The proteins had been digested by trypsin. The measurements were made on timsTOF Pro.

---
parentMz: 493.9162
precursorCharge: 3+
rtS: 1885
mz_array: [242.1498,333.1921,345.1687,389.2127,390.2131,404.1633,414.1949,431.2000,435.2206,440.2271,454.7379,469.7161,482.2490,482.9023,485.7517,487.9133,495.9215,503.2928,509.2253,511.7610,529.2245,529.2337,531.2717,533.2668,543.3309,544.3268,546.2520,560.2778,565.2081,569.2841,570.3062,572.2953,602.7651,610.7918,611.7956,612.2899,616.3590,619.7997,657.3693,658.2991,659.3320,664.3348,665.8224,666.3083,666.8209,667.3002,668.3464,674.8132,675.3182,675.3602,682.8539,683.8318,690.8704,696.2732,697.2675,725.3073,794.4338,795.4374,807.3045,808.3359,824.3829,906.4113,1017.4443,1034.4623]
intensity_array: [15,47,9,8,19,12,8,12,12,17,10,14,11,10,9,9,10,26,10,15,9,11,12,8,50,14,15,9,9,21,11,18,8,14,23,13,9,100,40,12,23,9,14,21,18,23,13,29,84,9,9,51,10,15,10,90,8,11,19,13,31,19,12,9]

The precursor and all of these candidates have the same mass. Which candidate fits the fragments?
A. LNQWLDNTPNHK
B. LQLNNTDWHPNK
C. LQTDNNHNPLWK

LQTDNNHNPLWK, option C. Matches (b and y ions) = 1 for A, 3 for B and 11 for C.

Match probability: 99%
Assigned peaks: 333.1921: y2 +WK, 543.3309: y4 +PL, 657.3693: y5 +N, 794.4338: y6 +H, 454.7379: y7++ +N, 511.7610: y8++ +N, 569.2841: y9++ +D, 619.7997: y10++ +T, 683.8318: y11++ +Q, 242.1498: b2 +LQ, 1034.4623: b9, 389.2127: y6-NH3++, 560.2778: y9-H2O++, 610.7918: y10-H2O++, 674.8132: y11-H2O++, 675.3182: y11-NH3++, 1017.4443: b9-NH3, 509.2253: b9-NH3++, 487.9133: precursor-H2O+++